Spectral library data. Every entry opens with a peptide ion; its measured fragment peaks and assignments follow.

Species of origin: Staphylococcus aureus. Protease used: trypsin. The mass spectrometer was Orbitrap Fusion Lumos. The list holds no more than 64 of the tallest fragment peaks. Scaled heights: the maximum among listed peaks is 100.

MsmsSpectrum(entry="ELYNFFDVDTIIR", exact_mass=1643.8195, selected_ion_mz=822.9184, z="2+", Mz=[120.0802,136.0750,159.0907,175.1183,197.1273,201.1228,215.1384,217.1330,225.1223,229.1171,233.0905,234.1238,243.1335,245.1288,249.1590,250.1199,261.0853,267.1498,278.1130,312.1576,345.1837,380.1593,388.1873,401.2876,410.1676,425.1800,457.2122,475.2223,502.2441,502.3344,503.2153,520.2427,527.2325,558.2898,602.3655,617.3615,622.2933,649.3047,650.2963,716.4308,731.4066,813.4435,814.4367,831.4574,833.4833,844.4847,853.3962,853.9462,978.5273,981.5504,988.5076,1104.5529,1107.5791,1125.5957,1191.6765,1222.6191,1223.6021,1239.6372,1241.6191,1248.7047,1250.6041,1385.6652,1402.7032,1413.6882], h=[8,31,2,9,5,5,34,3,4,2,5,5,17,4,2,3,3,2,17,2,2,5,6,3,2,4,5,2,2,30,3,2,4,2,2,17,3,5,3,37,4,3,2,56,3,4,2,6,100,6,4,3,3,65,3,9,6,59,5,3,5,4,30,4], ann=["F immonium","Y immonium","","y(1)","","","a(2)","","b(2)-18","","","","b(2)","","","YN-28 internal","","","YN internal","","","","b(3)-18","y(3)","","YNF internal","","","","y(4)","b(4)-17","b(4)","","","","y(5)","","b(5)-18","","y(6)","","y(7)-18","y(7)-17","y(7)","","","","","y(8)","","","","y(9)-18","y(9)","","y(10)-17","","y(10)","","","","y(11)-17","y(11)",""])
Match confidence: confident

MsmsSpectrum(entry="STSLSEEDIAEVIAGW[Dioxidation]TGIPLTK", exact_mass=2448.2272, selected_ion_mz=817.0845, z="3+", Mz=[120.0800,147.1118,174.0538,183.1483,185.1275,189.0859,201.0858,201.1222,211.1430,213.1583,227.1013,230.1492,240.0967,248.1596,258.1075,300.1546,312.1910,371.1909,440.2853,458.2967,461.1491,505.2032,519.2560,546.2486,571.3782,574.2399,590.2928,618.2905,628.4012,645.2783,661.2625,693.2587,729.4509,756.3395,774.3260,813.3221,827.3832,831.3383,846.3939,849.3486,869.4316,873.3857,898.4380,926.4069,930.4944,944.4208,947.5159,962.4322,974.4239,987.4883,997.4537,1004.5410,1015.4599,1033.4728,1053.5579,1057.5610,1075.5771,1126.4893,1144.5011,1162.5115,1188.6593,1225.5541,1243.5828,1261.5769], h=[3,3,3,3,2,3,3,2,5,2,4,3,4,16,8,3,8,4,5,100,3,2,2,2,2,3,3,4,9,3,3,3,11,6,5,3,3,4,3,12,3,3,2,6,2,6,5,9,4,3,3,51,6,6,4,3,44,3,6,20,15,3,3,5], ann=["","y(1)","","IP-28 internal","IA internal","b(2)","AE internal","SL internal","IP internal","VI internal","","y(2)-18","","y(2)","b(3)-18","DIA internal","PLT internal","b(4)-18","y(4)-18","y(4)","SEED internal","","","","y(5)","","","","y(6)","","","","y(7)","","","","","b(8)-18","","b(8)","","","","","y(8)-17","b(9)-18","y(8)","b(9)","","","","y(9)","b(10)-18","b(10)","","y(10)-18","y(10)","","b(11)-18","b(11)","y(11)","","b(12)-18","b(12)"])
Match confidence: probable

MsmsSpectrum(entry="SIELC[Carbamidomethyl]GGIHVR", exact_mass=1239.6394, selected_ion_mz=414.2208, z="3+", Mz=[121.1389,133.0426,169.6011,173.1274,175.1187,178.7124,197.1286,201.1211,215.1379,221.4267,274.1858,391.1932,399.7039,411.2451,581.3539,638.3723,798.4024,1144.8688,1183.4352], h=[5,12,7,100,16,6,13,8,37,8,12,13,10,17,17,83,74,16,15], ann=["","C(cam) immonium","","a(2)","y(1)","","","b(2)","","","y(2)","y(7)-17^2","y(7)^2","y(3)","y(5)","y(6)","y(7)","",""])
Match confidence: confident

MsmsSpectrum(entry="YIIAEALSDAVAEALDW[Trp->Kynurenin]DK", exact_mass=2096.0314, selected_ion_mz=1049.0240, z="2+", Mz=[120.0810,136.0761,147.1134,157.1341,173.0923,185.1291,201.0878,217.1344,229.1193,248.1627,249.1608,262.1416,265.1194,272.1250,277.1561,293.1144,300.1572,314.1727,348.1933,364.1530,374.1728,385.2104,390.2403,435.1901,443.1939,452.2170,456.2472,459.2249,461.2781,477.2390,478.2491,489.2526,503.2480,520.2813,548.2776,549.1992,567.2445,574.2812,590.3239,644.2985,661.3584,662.3512,680.3297,733.3553,751.3676,757.3740,880.4124,936.4717,951.4482,1113.5663,1121.5553,1236.5913,1290.6232,1323.6154,1406.6924,1436.7012,1507.7374,1519.7952,1520.7772,1636.7800,1689.7723,1707.8135,1821.8655,2227.1333], h=[6,24,7,5,6,15,14,9,6,7,64,8,21,25,66,14,7,20,9,9,14,16,21,16,6,12,6,7,16,15,5,7,5,6,13,5,30,8,5,10,12,5,30,6,46,10,28,37,66,6,37,30,6,100,5,51,47,6,7,26,5,19,5,17], ann=["","Y immonium","y(1)","IA-28 internal","AE-28 internal","IA internal","AE internal","","LD internal","","a(2)","y(2)","","AEA internal","b(2)","","VAE internal","IAE internal","","","","IAEA internal","b(3)","y(3)-17","","y(3)","","","b(4)","","","","","","","","y(4)","","b(5)","","b(6)","","y(5)","y(6)-18","y(6)","","y(7)","","y(8)","","y(10)","y(11)","","y(12)","","y(13)","y(14)","","","y(15)","","y(16)","",""])
Match confidence: probable

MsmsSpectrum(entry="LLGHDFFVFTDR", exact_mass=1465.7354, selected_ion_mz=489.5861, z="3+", Mz=[110.0714,120.0809,158.0926,167.0929,175.1191,188.1434,195.0878,199.1807,219.1495,221.1289,247.1443,249.1235,253.0935,269.6349,273.1196,290.1465,301.2284,308.1718,310.1151,345.1747,347.1680,374.1678,391.1938,410.1720,421.2561,423.1997,429.1881,457.1829,474.2093,494.2365,503.2288,518.2717,520.2517,521.2390,536.2831,538.2623,542.2722,570.2673,576.2573,604.2537,619.3148,620.7922,637.3315,655.3563,665.3431,683.3511,689.3397,699.3229,703.3203,717.3350,757.4019,784.3997,802.4229,812.4078,816.4054,830.4185,901.5030,929.4879,931.4664,1046.4897,1048.5065,1183.5536,1205.5375,1353.6644], h=[4,34,2,3,21,2,6,8,4,3,2,1,4,3,4,5,1,3,11,1,2,4,36,2,2,4,2,5,2,2,1,2,5,6,8,100,3,8,3,6,2,2,40,13,3,22,5,1,2,20,5,12,35,4,4,34,2,5,14,20,2,8,6,4], ann=["H immonium","F immonium","y(1)-17","GH-28 internal","y(1)","","GH internal","a(2)","FV-28 internal","FT-28 internal","FV internal","FT internal","HD internal","y(4)^2","y(2)-17","y(2)","","LGH internal","GHD internal","","","y(3)-17","y(3)","DFF internal","b(4)","LGHD internal","","GHDF internal","","","","b(5)-18","y(4)-18","y(4)-17","b(5)","y(4)","","","","","y(5)-18","y(10)^2","y(5)","a(6)","b(6)-18","b(6)","","","","","","y(6)","a(7)","b(7)-18","","b(7)","","b(8)","y(7)","y(8)","","y(9)","","y(11)"])
Match confidence: confident